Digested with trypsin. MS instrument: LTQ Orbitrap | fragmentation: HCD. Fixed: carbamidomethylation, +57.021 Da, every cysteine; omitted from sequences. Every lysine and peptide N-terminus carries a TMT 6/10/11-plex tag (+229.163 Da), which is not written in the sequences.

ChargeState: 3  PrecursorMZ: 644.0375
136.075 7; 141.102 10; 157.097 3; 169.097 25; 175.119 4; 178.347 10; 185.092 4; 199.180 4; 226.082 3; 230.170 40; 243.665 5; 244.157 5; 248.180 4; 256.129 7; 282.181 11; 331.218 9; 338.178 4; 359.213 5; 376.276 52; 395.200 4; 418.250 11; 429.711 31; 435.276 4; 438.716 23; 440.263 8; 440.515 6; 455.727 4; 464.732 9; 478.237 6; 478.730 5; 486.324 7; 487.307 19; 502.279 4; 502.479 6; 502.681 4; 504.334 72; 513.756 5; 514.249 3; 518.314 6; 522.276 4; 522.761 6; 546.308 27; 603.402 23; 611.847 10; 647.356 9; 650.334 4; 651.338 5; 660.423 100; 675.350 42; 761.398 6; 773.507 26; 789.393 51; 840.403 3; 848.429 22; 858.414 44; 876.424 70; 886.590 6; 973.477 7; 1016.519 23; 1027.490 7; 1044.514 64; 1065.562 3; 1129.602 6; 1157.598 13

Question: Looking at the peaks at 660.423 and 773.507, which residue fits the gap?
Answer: Measured gap 113.084 versus residue mass 113.084: a match to leucine or isoleucine (L/I).

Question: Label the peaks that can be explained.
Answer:
141.102	int(PA-CO)
157.097	int(GV)
169.097	int(PA)
185.092	int(SP)
230.170	intact tag
244.157	y2-NH3^2
256.129	int(SPA)
282.181	int(PAL)
331.218	b1
376.276	y1
418.250	b2
486.324	y2-H2O
487.307	y2-NH3
504.334	y2
518.314	a3
546.308	b3
603.402	y3
647.356	a4
660.423	y4
675.350	b4
761.398	a5
773.507	y5
789.393	b5
848.429	a6
858.414	b6-H2O
876.424	b6
886.590	y6
973.477	b7
1016.519	a8
1027.490	b8-NH3
1044.514	b8
1129.602	a9
1157.598	b9

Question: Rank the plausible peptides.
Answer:
* TSQENSPALLGVQK (almost certain)

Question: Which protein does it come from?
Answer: Ankyrin repeat and KH domain-containing protein 1 (ANKHD1, Q8IWZ3, Homo sapiens), residues 735 to 748.